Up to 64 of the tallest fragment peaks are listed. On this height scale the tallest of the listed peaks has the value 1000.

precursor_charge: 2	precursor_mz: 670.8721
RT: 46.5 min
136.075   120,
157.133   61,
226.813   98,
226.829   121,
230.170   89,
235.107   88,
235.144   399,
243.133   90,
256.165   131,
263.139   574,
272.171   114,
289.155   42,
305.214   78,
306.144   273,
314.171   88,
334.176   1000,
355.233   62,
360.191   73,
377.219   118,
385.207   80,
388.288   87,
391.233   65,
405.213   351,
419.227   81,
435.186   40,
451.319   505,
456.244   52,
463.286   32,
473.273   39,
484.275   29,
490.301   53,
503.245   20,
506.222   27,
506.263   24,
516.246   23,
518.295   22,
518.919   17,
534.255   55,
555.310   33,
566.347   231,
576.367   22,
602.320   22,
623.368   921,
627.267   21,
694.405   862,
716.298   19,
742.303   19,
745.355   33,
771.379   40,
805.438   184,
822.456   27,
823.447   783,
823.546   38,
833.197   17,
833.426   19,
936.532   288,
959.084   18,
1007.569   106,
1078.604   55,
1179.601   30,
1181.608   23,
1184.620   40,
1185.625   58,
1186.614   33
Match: VYAAIEAGDK[TMTpro], 0.99
Molecular formula: C54[13C]7H98N12[15N]2O19 | Share of listed intensity explained: 82% | Backbone bonds with an ion: 8 of 9 | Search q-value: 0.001 | Precursor neutral mass: 1339.730 Da | Residues the ladder does not order: V1-Y2
What each peak is: imm Y at 136.075, int YA at 235.107, a2 at 235.144, int IE at 243.133, int AAI at 256.165, b2 at 263.139, cleaved tag at 305.214, int YAA at 306.144, int AIE at 314.171, b3 at 334.176, a4 at 377.219, int AAIE at 385.207, b4 at 405.213, int YAAI at 419.227, y1 at 451.319, a5 at 490.301, b5 at 518.295, y2 at 566.347, y3 at 623.368, y4 at 694.405, y5-H2O at 805.438, y5 at 823.447, y6 at 936.532, y7 at 1007.569, y8 at 1078.604

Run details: Digestion was done with trypsin. Mass spectrometer used: Orbitrap Fusion Lumos.